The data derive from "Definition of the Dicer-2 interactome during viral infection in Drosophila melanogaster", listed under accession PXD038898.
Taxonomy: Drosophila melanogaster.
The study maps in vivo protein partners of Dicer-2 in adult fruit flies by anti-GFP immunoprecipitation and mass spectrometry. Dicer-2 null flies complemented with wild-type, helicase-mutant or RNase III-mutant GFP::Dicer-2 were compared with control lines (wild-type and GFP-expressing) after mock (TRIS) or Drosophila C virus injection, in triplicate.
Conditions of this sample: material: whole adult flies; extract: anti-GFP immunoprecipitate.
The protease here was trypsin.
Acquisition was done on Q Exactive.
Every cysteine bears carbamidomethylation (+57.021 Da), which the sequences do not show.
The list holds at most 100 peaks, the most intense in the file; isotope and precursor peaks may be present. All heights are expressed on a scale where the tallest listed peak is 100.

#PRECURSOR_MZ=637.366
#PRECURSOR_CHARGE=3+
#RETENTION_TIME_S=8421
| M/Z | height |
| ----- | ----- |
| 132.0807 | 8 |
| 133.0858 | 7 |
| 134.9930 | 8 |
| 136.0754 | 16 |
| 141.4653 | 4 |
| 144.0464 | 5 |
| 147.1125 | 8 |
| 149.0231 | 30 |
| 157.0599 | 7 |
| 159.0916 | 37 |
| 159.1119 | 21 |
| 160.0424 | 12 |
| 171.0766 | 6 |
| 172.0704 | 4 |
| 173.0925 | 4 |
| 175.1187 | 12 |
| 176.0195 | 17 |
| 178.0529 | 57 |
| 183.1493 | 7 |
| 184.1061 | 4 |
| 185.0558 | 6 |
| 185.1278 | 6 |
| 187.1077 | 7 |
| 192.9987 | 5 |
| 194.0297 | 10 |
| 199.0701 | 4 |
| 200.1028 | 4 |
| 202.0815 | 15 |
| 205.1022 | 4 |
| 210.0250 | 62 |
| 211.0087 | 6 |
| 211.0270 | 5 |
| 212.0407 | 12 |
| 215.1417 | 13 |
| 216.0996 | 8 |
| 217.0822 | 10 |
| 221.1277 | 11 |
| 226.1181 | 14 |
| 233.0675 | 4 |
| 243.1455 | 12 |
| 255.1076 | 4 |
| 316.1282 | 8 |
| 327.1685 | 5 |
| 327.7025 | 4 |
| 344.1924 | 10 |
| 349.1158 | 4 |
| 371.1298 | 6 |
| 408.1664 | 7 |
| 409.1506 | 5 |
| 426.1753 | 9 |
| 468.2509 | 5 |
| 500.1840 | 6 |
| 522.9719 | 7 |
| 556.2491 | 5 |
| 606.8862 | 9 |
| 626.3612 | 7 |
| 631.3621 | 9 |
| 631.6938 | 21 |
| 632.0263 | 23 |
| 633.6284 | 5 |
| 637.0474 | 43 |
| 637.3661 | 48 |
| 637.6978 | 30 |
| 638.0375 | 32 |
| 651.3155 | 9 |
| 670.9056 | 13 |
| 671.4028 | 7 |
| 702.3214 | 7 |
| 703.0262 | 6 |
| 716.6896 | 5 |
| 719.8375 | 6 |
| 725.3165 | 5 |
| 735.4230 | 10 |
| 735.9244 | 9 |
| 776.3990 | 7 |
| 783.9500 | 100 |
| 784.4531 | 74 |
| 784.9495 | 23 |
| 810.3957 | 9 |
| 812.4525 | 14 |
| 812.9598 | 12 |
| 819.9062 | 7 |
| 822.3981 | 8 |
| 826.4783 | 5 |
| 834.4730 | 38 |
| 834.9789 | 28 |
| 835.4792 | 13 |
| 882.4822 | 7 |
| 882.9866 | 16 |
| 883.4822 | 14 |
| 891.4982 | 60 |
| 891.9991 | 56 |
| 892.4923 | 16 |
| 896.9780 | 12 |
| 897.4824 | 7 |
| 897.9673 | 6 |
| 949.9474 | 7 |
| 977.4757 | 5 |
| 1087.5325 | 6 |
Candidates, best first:
* KNTPEEIALATVQALRR (confidence 90%)
Mods: none
Intensity explained: 49%
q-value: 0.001
Peak annotations:
ion	m/z
y14^2	783.95
y14^2 isotope	784.45
y16^2	891.50
y16^2 isotope	892.00
precursor^3	637.37
y15^2	834.47
precursor^3 2nd isotope	638.04
precursor^3 isotope	637.70
y15^2 isotope	834.98
precursor-NH3^3 isotope	632.03
y14^2 2nd isotope	784.95
precursor-NH3^3	631.69
y16-NH3^2	882.99
y16-NH3^2 isotope	883.48
b2-NH3	226.12
y15^2 2nd isotope	835.48
y12^2	670.91
y1	175.12
b2	243.15
b4^2	221.13
b3	344.19
y13^2	735.42
precursor-H2O^3	631.36
y13^2 isotope	735.92
y16-H2O^2	882.48
y12^2 isotope	671.40
y14^3	522.97
b3-NH3	327.17
y7-NH3	826.48